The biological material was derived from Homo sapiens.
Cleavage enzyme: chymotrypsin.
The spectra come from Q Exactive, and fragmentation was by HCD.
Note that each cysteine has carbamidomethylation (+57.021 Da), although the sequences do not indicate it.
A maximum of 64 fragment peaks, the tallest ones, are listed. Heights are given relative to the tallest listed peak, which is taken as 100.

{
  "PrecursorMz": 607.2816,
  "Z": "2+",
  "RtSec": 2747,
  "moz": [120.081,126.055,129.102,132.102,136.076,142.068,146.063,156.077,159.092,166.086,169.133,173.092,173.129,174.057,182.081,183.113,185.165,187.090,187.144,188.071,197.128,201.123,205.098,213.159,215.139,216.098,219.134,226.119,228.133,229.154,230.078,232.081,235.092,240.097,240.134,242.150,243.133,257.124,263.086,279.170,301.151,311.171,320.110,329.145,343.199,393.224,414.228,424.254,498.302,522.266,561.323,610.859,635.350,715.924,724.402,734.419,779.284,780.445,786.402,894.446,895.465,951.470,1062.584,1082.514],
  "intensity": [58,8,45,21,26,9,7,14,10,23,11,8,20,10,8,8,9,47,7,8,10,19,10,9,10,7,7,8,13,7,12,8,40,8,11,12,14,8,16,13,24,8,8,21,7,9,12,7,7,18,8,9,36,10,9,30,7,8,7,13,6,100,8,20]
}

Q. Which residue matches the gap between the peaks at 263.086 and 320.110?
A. Gap of 57.024 observed, consistent with residue mass 57.021 for glycine (G).

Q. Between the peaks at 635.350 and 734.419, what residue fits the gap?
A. Observed 99.069, residue mass 99.068, matched to valine (V).

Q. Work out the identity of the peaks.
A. 166.09 y1 +F, 393.22 y3 +RA, 522.27 y4 +E, 635.35 y5 +I, 734.42 y6 +V, 894.45 y7 +C, 951.47 y8 +G, 1082.51 y9 +M, 263.09 b2 +MM, 320.11 b3 +G, 235.09 a2, 498.30 int(VIER), 120.08 imm F

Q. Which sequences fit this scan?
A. MMGCVIERAF, probability 99%